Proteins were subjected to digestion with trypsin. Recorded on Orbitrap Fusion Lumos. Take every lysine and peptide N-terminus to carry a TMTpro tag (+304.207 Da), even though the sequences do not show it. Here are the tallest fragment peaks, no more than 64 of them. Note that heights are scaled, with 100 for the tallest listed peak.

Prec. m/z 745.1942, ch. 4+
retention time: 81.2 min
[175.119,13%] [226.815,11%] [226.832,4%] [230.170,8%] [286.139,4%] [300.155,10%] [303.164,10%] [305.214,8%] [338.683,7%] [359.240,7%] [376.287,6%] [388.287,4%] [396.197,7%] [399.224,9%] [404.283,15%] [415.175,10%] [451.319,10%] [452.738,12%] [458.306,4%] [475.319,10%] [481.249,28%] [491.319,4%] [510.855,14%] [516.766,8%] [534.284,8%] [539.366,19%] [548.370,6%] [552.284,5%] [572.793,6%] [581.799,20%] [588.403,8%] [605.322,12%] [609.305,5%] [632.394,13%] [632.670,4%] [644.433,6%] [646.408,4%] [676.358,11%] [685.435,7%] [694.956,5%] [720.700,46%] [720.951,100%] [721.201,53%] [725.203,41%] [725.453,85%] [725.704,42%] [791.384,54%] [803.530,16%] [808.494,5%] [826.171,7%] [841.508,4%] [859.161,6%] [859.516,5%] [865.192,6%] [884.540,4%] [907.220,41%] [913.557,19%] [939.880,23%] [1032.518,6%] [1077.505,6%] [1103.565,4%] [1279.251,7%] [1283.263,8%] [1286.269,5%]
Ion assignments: 175.119: y1 | 305.214: cleaved tag | 359.240: y3 | 376.287: a1 | 404.283: b1 | 458.306: y4 | 475.319: b2 | 510.855: b4++ | 539.366: b5++ | 588.403: b3 | 644.433: b7++ | 685.435: y6 | 694.956: b8++ | 720.700: parent-H3PO4++++ | 720.951: parent-H3PO4++++ M+1 | 721.201: parent-H3PO4++++ M+2
Assignment: VAIKGPLTTPVGGGIRS[Phospho]LNVALR, 50%; alternatively VAIKGPLTT[Phospho]PVGGGIRSLNVALR, 35%
Too few site-determining ions to place the modification firmly.
Neutral mass: 2976.748 Da